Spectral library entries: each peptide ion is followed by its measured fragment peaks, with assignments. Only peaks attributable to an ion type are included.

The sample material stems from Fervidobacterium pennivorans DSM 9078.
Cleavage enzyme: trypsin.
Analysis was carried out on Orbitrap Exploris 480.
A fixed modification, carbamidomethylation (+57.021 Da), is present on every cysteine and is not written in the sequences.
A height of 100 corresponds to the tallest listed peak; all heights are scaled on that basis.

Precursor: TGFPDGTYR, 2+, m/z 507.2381
120.081	100	immonium F
131.081	7	a2
136.075	11	immonium Y
159.076	15	b2
175.119	15	y1
185.092	5	internal-PD-CO
213.086	6	internal-PD
306.146	3	b3
354.669	26	y6++
496.250	25	y4
611.278	15	y5
708.330	55	y6
855.404	3	y7
Chance of being right: 99%

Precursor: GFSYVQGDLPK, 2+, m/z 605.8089
120.081	100	immonium F
129.102	63	y1-H2O
136.076	69	immonium Y
147.112	30	y1
177.102	85	a2
205.098	37	b2
244.166	95	y2
529.296	28	y5
657.355	28	y6
756.420	34	y7
1006.526	31	y9
Chance of being right: 99%

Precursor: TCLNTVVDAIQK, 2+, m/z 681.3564
129.102	64	y1-H2O
130.086	13	y1-NH3
133.042	8	immonium C(cam)
147.113	24	y1
234.090	25	a2
257.161	10	y2-H2O
258.144	18	y2-NH3
262.085	100	b2
275.168	21	y2
375.169	12	b3
459.293	20	y4
574.319	20	y5
673.390	32	y6
772.459	28	y7
873.504	29	y8
969.539	8	y9-H2O
970.520	17	y9-NH3
987.544	51	y9
1083.609	13	y10-NH3
1100.629	44	y10
Chance of being right: 99%